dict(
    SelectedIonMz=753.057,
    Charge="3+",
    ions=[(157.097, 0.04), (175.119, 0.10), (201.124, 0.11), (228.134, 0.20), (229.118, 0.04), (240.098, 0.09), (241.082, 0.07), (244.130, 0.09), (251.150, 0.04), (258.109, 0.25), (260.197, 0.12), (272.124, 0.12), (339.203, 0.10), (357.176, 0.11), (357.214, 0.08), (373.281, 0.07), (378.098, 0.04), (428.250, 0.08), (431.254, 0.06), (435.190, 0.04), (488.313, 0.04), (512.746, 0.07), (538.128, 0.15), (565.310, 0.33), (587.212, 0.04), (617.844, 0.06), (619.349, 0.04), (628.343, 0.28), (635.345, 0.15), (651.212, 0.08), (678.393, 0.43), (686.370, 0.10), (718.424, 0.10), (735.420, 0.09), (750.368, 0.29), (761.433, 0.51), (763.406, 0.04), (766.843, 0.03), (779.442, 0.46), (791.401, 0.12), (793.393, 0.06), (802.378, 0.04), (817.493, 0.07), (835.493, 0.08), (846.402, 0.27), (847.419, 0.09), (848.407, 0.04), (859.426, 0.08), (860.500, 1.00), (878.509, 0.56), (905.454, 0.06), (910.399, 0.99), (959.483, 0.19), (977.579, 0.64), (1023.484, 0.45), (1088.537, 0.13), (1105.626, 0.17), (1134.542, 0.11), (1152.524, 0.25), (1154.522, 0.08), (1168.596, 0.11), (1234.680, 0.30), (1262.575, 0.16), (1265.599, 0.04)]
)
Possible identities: {"(carb)-VTLAHLTVVQELC(cam)DM(ox)DLLK": "probable"}
Share of listed intensity explained: 79%
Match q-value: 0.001
Organism: Nematostella vectensis
Neutral mass: 2256.149 Da
Order not fixed by the main ion series: V1-T2, L18-K19
Peaks accounted for: 260.197 -> y2, 373.281 -> y3, 488.313 -> y4, 635.345 -> y5, 750.368 -> y6, 910.399 -> y7, 1023.484 -> y8, 1152.524 -> y9, 244.130 -> b2, 357.214 -> b3, 428.250 -> b4, 565.310 -> b5, 678.393 -> b6, 779.442 -> b7, 878.509 -> b8, 977.579 -> b9, 1234.680 -> b11, 617.844 -> b11(2+), 686.370 -> y6-CH4SO, 846.402 -> y7-CH4SO, 959.483 -> y8-CH4SO, 1088.537 -> y9-CH4SO, 1262.575 -> y10-H2O, 339.203 -> b3-H2O, 761.433 -> b7-H2O, 860.500 -> b8-H2O, 201.124 -> internal TV, 228.134 -> internal VQ, 229.118 -> internal DL, 240.098 -> internal QE-H2O, 251.150 -> internal HL, 258.109 -> internal QE, 357.176 -> internal VQE, 378.098 -> internal DM(ox)D, 538.128 -> internal C(cam)DM(ox)D

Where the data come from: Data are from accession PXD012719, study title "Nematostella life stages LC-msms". The sample is from Nematostella vectensis. Cleavage enzyme: trypsin. The peptides were measured on Q Exactive. The software merged each recognised isotope cluster into one peak at charge 1.